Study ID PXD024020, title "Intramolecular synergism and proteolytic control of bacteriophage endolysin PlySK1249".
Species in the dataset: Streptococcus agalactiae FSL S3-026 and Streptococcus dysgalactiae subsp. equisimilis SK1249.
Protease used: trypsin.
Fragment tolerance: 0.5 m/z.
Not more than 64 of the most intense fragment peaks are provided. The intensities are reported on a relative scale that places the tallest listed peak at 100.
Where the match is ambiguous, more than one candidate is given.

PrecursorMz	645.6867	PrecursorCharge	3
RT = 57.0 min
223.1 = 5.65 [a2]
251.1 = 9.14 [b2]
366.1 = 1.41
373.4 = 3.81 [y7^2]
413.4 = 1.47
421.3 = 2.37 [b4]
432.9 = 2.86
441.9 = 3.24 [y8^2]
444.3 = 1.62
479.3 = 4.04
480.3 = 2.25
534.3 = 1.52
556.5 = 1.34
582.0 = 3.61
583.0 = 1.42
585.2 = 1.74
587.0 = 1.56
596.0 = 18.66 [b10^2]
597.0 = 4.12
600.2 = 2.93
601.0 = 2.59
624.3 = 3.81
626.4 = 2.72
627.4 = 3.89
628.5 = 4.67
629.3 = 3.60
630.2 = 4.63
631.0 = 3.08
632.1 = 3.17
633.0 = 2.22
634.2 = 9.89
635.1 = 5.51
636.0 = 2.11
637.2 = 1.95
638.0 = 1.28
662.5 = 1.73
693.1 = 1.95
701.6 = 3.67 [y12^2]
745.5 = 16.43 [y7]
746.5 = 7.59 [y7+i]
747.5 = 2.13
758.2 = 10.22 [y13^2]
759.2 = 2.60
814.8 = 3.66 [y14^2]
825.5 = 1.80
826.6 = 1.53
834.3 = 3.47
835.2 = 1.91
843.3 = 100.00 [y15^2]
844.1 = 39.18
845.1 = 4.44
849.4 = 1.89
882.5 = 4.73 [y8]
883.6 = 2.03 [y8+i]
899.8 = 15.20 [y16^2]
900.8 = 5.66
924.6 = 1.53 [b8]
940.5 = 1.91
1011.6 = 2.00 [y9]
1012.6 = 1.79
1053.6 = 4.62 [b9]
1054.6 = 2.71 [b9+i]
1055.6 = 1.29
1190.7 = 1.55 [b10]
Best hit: HIGILQYVEHPSLTATR (confidence 99%)
Molecular formula: C87H139N25O25 | Calculated monoisotopic mass: 1934.0374 Da | Error: +0.5 ppm | Intensity explained: 58% | Precursor neutral mass: 1934.038 Da